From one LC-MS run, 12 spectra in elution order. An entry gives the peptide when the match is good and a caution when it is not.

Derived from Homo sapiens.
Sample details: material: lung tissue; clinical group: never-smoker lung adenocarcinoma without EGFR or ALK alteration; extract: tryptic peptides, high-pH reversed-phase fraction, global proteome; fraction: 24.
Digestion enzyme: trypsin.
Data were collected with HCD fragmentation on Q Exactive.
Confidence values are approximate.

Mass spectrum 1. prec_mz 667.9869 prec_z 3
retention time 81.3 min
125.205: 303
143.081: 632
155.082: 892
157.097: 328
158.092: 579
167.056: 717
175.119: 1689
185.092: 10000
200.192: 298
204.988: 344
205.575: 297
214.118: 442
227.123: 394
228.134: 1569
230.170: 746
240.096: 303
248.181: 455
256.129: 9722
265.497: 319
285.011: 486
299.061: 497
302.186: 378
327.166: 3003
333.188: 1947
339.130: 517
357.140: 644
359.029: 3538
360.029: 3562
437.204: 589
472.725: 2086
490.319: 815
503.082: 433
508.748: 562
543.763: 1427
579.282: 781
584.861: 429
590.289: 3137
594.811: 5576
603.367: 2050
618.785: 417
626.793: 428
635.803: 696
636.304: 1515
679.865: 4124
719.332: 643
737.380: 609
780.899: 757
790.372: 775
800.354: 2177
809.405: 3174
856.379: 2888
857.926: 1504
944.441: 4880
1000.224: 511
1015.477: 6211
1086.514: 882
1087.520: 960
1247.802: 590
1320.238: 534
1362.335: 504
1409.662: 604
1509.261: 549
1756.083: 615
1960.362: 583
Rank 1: no confident match
Precursor neutral mass: 2000.939 Da

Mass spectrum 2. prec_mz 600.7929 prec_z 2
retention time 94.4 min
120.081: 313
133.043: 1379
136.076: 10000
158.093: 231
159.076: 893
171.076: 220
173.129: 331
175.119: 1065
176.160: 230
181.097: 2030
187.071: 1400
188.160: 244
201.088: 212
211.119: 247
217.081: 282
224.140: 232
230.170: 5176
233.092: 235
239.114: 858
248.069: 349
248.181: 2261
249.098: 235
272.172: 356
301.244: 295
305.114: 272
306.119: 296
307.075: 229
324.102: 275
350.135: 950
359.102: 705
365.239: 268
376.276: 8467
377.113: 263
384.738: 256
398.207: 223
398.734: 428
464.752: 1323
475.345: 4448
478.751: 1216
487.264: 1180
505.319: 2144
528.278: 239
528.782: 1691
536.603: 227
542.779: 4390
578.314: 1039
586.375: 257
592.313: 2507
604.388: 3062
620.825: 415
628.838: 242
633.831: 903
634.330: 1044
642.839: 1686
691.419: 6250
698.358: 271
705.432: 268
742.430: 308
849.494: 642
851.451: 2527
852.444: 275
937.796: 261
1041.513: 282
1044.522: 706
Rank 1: not identified
Precursor neutral mass: 1199.571 Da

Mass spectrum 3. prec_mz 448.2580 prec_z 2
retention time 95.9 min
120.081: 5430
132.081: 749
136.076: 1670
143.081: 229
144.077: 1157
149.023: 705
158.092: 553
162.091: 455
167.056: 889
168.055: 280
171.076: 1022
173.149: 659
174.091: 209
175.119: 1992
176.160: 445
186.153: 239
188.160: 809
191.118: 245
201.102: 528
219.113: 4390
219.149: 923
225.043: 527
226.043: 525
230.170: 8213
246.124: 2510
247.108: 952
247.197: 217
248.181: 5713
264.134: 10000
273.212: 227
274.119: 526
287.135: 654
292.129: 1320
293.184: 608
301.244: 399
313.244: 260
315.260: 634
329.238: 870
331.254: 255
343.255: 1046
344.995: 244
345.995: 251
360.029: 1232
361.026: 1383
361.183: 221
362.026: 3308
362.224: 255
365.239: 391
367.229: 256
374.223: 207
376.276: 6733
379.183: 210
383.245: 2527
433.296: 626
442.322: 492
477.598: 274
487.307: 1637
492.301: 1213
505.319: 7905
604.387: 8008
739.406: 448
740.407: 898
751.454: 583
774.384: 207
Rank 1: unidentified
Precursor neutral mass: 894.501 Da

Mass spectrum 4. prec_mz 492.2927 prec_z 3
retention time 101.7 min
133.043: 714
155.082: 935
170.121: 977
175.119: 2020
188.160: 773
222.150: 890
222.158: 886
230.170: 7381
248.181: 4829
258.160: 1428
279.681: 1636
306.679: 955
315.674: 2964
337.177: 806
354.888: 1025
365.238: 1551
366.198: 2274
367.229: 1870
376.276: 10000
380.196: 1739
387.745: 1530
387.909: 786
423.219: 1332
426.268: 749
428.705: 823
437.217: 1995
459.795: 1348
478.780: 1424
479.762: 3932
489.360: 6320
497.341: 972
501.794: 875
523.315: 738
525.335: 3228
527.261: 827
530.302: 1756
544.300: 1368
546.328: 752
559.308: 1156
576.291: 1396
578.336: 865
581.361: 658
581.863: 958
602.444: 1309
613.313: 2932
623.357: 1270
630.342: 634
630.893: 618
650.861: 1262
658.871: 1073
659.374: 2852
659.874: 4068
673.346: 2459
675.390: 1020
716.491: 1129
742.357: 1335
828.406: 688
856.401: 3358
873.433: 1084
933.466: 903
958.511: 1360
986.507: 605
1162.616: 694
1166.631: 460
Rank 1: [TMT6plex]-ERDENLLK[TMT6plex]
P(correct): 99%
Chemical formula: C58[13C]8H113N15[15N]2O20
Share of listed intensity explained: 41%
From protein: Mitochondrial genome maintenance exonuclease 1 (MGME1, Q9BQP7)
Precursor neutral mass: 1473.856 Da
Order not shown by the fragments: E1-R2
Peak identities: 230.170: tag ion, 258.160: b2(2+), 315.674: b3(2+), 376.276: y1, 380.196: b4(2+), 428.705: b5-17(2+), 437.217: b5(2+), 489.360: y2, 602.444: y3, 613.313: b3-17, 630.342: b3, 716.491: y4, 742.357: b4-17, 856.401: b5-17, 873.433: b5, 958.511: a6, 986.507: b6

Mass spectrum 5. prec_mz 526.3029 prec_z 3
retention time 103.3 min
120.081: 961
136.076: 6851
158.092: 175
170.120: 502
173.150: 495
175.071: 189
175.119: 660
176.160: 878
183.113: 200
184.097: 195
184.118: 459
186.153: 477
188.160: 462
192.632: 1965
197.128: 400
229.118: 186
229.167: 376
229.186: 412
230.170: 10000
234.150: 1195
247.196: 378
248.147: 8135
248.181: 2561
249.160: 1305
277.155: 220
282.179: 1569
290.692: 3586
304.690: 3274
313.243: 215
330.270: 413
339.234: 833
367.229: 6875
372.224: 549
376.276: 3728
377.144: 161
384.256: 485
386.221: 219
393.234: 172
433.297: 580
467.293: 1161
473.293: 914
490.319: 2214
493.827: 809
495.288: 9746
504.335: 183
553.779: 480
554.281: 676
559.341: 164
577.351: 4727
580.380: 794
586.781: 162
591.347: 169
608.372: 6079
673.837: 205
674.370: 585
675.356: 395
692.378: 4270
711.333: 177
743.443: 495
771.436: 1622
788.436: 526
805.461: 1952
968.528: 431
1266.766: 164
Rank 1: no confident match
Precursor neutral mass: 1575.887 Da

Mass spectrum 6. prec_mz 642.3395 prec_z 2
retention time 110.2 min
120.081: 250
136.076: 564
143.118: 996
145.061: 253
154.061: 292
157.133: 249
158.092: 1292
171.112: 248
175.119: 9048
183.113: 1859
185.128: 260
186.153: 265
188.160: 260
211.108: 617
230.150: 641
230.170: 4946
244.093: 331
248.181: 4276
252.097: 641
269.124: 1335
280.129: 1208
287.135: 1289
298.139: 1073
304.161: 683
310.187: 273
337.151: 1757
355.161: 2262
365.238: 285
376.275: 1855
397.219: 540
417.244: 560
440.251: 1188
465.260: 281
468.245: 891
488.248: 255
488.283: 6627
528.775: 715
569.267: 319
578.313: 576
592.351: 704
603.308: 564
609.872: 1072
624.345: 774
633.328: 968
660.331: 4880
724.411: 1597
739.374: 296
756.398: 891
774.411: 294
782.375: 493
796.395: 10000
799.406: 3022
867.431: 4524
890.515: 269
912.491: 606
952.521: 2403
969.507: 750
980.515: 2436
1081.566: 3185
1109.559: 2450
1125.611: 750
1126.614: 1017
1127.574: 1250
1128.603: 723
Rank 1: [TMT6plex]-SYC[Carbamidomethyl]RALER
P(correct): 35%
Could also be: another sequence or form 65%
Precursor neutral mass: 1282.664 Da
Peak identities: 136.076: immonium Y, 157.133: int. AL-28, 158.092: y1-17, 175.119: y1, 185.128: int. AL, 230.170: tag ion, 287.135: y2-17, 304.161: y2, 417.244: y3, 488.283: y4, 633.328: p-18(2+), 796.395: b4, 867.431: b5, 952.521: a6, 980.515: b6, 1081.566: a7, 1109.559: b7

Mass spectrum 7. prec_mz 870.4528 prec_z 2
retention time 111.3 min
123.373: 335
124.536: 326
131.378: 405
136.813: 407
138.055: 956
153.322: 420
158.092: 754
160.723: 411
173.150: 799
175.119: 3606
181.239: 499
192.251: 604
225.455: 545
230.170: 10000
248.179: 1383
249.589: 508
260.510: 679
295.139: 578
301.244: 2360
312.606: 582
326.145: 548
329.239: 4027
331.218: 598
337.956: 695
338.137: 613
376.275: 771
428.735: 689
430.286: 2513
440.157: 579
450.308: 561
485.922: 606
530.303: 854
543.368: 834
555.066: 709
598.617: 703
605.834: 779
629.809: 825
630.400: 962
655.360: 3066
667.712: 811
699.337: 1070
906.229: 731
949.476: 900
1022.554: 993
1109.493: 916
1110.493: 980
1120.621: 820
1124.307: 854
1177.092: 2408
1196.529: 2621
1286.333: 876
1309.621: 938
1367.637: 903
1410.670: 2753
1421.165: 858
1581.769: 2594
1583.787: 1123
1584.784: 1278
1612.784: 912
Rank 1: no confident match
Precursor neutral mass: 1738.891 Da

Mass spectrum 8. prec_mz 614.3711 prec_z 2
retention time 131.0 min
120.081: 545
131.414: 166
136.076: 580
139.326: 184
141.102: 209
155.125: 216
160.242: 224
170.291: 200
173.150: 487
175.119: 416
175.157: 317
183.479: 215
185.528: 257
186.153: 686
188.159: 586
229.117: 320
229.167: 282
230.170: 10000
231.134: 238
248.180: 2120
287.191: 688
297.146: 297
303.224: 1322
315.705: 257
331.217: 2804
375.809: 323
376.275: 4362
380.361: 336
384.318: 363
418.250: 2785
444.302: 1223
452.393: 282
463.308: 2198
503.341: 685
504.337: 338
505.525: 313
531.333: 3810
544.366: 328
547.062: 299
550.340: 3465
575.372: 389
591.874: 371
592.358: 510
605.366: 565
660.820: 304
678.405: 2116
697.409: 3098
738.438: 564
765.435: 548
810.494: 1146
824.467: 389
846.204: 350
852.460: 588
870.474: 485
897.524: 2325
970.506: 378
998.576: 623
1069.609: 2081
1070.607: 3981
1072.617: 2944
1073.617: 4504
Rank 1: [TMT6plex]-TSLFSSK[TMT6plex]
P(correct): 99%
Chemical formula: C50[13C]8H96N10[15N]2O16
Share of listed intensity explained: 59%
From protein: Nucleoporin NDC1 (NDC1, Q9BTX1)
Precursor neutral mass: 1226.728 Da
Order not shown by the fragments: none
Peak identities: 120.081: immonium F, 230.170: tag ion, 303.224: a1, 331.217: b1, 376.275: y1, 418.250: b2, 463.308: y2, 503.341: a3, 531.333: b3, 550.340: y3, 605.366: p-18(2+), 678.405: b4, 697.409: y4, 765.435: b5, 810.494: y5, 824.467: a6, 852.460: b6, 897.524: y6

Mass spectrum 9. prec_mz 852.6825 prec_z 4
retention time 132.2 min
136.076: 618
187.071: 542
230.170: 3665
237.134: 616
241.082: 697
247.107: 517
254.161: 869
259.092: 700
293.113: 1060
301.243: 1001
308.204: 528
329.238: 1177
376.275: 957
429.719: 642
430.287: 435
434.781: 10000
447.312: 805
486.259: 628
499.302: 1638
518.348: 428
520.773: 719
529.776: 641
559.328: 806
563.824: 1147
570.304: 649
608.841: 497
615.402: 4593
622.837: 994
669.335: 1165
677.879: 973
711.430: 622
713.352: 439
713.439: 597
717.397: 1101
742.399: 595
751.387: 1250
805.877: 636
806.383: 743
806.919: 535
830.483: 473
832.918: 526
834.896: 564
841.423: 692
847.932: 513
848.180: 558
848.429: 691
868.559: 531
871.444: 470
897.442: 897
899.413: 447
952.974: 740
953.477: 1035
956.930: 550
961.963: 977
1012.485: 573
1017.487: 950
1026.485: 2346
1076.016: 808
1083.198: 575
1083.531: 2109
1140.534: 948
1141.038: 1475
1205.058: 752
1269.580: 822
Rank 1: none found
Precursor neutral mass: 3406.701 Da

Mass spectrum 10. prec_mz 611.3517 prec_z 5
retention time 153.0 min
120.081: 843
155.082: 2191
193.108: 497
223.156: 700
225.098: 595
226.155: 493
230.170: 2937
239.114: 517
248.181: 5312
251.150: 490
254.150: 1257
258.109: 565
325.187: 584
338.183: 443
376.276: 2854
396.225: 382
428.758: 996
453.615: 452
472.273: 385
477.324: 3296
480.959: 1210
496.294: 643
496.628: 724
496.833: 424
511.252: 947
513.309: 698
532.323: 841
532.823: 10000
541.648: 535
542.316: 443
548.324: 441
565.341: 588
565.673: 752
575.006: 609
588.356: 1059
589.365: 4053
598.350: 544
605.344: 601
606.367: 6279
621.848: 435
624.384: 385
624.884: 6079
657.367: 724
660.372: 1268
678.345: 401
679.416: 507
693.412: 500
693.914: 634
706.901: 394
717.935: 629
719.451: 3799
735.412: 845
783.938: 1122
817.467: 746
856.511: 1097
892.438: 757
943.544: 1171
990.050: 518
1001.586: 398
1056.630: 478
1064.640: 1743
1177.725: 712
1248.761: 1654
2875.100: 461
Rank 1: not identified
Precursor neutral mass: 3051.722 Da

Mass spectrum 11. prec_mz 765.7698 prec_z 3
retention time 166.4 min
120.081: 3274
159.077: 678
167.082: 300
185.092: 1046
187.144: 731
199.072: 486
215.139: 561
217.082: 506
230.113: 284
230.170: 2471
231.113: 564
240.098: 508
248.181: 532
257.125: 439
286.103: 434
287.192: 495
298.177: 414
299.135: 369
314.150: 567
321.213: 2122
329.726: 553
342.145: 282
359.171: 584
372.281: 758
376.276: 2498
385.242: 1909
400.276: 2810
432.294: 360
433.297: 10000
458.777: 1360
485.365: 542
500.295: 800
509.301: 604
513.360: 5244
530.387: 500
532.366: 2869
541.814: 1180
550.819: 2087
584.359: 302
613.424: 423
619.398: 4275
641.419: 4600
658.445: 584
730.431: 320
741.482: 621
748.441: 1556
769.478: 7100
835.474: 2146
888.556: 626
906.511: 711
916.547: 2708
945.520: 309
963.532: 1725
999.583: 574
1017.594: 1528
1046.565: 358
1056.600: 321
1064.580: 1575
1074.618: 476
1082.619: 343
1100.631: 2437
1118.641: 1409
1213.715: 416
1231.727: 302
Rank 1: [TMT6plex]-GLIQQFTTITGASESVGK[TMT6plex]
P(correct): 99%
Chemical formula: C96[13C]8H173N23[15N]2O32
Share of listed intensity explained: 79%
From protein: UBX domain-containing protein 7 (UBXN7, O94888)
Precursor neutral mass: 2294.288 Da
Order not shown by the fragments: none
Peak identities: 120.081: immonium F, 159.077: int. TG, 187.144: int. TI-28, 199.072: int. SE-18, 215.139: int. TI, 217.082: int. SE, 230.113: int. TGA, 230.170: tag ion, 257.125: int. QQ, 287.192: b1, 372.281: a2, 376.276: y1, 400.276: b2, 433.297: y2, 485.365: a3, 513.360: b3, 532.366: y3, 613.424: a4, 619.398: y4, 641.419: b4, 730.431: y5-18, 741.482: a5, 748.441: y5, 769.478: b5, 835.474: y6, 888.556: a6, 906.511: y7, 916.547: b6, 945.520: y8-18, 963.532: y8, 999.583: b7-18, 1017.594: b7, 1046.565: y9-18, 1064.580: y9, 1100.631: b8-18, 1118.641: b8, 1213.715: b9-18, 1231.727: b9

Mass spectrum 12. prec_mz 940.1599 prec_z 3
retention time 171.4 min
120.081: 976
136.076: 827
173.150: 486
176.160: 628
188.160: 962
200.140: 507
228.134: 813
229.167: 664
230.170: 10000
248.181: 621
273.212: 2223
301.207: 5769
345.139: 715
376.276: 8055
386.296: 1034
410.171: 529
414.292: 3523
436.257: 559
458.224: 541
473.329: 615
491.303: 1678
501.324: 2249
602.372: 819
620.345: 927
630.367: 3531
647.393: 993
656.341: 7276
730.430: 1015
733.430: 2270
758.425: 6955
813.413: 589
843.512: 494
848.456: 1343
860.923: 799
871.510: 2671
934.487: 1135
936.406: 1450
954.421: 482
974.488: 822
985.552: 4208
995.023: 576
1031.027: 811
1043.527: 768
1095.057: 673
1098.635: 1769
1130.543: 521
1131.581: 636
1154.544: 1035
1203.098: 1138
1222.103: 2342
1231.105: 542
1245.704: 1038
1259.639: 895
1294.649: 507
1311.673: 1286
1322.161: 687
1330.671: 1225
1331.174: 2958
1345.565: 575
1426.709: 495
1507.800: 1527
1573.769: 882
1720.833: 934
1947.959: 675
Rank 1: [TMT6plex]-ALSEQINIFFDYSGRDLEDK[TMT6plex]
P(correct): 99%
Chemical formula: C121[13C]8H198N28[15N]2O40
Share of listed intensity explained: 85%
From protein: Cytoplasmic dynein 1 intermediate chain 2 (DYNC1I2, Q13409)
Precursor neutral mass: 2817.458 Da
Order not shown by the fragments: Y12-R15
Peak identities: 120.081: immonium F, 136.076: immonium Y, 200.140: int. IN-28, 228.134: int. IN, 230.170: tag ion, 273.212: a1, 301.207: b1, 345.139: int. SEQ, 376.276: y1, 386.296: a2, 410.171: int. FFD, 414.292: b2, 458.224: int. LSEQ, 473.329: a3, 491.303: y2, 501.324: b3, 602.372: a4, 620.345: y3, 630.367: b4, 656.341: y9(2+), 730.430: a5, 733.430: y4, 758.425: b5, 843.512: a6, 848.456: y5, 860.923: y12(2+), 871.510: b6, 934.487: p-17(3+), 974.488: y14(2+), 985.552: b7, 1031.027: y15(2+), 1043.527: b16(2+), 1095.057: y16(2+), 1098.635: b8, 1131.581: y8-17, 1203.098: y18(2+), 1222.103: b19(2+), 1245.704: b9, 1259.639: y19(2+), 1294.649: y9-17, 1311.673: y9, 1426.709: y10, 1507.800: b11, 1573.769: y11, 1720.833: y12, 1947.959: y14